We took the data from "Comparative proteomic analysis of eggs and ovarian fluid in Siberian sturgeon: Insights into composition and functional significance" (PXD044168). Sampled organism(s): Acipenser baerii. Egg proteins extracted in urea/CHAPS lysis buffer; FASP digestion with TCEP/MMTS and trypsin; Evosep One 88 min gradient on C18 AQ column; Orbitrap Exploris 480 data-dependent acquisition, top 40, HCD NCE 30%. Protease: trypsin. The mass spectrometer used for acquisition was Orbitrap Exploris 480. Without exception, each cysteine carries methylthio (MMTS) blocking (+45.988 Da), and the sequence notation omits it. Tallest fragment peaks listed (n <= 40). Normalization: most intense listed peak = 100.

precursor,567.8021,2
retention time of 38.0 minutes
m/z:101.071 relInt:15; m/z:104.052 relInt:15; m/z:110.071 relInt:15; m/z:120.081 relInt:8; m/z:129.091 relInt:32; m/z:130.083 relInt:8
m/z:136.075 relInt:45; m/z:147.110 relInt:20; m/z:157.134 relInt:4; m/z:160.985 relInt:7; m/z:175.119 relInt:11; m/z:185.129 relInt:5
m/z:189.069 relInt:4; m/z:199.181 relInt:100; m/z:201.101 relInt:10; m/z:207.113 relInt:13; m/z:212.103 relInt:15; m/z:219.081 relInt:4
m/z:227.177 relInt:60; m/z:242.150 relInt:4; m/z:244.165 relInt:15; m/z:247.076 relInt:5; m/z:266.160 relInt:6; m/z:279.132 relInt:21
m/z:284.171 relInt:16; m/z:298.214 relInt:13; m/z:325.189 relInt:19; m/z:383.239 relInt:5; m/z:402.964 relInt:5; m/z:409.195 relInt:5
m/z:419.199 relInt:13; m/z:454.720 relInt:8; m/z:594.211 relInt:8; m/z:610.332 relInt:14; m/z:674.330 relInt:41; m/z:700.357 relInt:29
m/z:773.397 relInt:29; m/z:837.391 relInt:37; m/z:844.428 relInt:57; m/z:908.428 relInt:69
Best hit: LLAYGSM[+15.9949]VHK 0.99
Modifications: oxidation on M7
Calculated mass: 1133.5903 Da
Mass error: -0.6 ppm
Intensity explained: 71%
Cleavages seen: 6 of 9
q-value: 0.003
Peptide ends: one end was not made by the enzyme
Order not fixed by the main ion series: G5-M7
Fragment matches:
- immonium M, 104.052
- immonium H, 110.071
- immonium Y, 136.075
- y1, 147.110
- int. LA-CO, 157.134
- int. LA, 185.129
- a2, 199.181
- b2, 227.177
- y2-H2O, 266.160
- y2, 284.171
- b3, 298.214
- y3, 383.239
- y7++, 419.199
- y8++, 454.720
- y6-CH4SO, 610.332
- y6, 674.330
- y7-CH4SO, 773.397
- y7, 837.391
- y8-CH4SO, 844.428
- y8, 908.428